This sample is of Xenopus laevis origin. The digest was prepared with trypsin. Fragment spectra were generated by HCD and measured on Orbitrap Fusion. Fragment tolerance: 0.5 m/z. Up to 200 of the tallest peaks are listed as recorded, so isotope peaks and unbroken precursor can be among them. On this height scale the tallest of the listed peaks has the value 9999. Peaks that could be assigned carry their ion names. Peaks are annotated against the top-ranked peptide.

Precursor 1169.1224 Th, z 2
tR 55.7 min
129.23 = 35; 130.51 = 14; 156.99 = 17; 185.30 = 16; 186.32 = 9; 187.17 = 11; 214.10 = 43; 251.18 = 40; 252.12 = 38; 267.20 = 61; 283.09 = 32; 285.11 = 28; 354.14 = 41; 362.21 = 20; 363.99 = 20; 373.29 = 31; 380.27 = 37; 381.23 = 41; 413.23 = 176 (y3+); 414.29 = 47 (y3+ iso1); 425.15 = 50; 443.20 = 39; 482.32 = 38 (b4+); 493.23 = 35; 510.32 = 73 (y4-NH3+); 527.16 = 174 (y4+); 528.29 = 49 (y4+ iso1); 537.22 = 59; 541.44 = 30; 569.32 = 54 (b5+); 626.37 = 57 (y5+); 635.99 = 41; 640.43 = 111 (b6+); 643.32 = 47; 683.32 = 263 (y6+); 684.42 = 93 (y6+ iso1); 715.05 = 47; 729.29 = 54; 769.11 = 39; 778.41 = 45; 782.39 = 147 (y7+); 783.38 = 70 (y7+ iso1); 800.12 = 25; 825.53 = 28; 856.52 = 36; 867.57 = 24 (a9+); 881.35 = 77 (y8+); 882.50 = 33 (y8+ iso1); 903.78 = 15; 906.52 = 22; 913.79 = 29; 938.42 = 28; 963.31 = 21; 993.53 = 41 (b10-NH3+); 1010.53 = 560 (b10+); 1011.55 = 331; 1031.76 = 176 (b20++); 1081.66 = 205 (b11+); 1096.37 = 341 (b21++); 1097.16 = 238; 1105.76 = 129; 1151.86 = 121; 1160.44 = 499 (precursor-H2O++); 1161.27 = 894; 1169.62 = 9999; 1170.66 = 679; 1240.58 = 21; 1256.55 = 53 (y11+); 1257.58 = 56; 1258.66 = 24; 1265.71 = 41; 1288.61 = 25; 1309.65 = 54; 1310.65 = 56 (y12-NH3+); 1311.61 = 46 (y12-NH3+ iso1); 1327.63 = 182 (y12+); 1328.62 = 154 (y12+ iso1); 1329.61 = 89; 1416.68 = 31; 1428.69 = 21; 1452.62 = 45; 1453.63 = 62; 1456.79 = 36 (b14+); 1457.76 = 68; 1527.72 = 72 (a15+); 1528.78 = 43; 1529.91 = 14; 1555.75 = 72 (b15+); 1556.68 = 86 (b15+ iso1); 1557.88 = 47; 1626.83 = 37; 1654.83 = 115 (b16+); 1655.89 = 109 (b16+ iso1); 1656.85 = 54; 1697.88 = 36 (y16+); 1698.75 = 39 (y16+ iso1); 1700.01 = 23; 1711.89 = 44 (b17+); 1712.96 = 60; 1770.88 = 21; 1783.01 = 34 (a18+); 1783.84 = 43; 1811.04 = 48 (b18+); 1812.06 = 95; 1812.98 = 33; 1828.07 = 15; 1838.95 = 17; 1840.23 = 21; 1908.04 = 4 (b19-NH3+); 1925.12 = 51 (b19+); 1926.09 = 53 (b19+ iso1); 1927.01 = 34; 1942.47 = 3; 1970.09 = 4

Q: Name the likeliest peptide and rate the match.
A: RVIISAPSADAPMFVVGVNHEK (confidence 0.99)

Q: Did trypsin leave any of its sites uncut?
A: 1 found, after R1.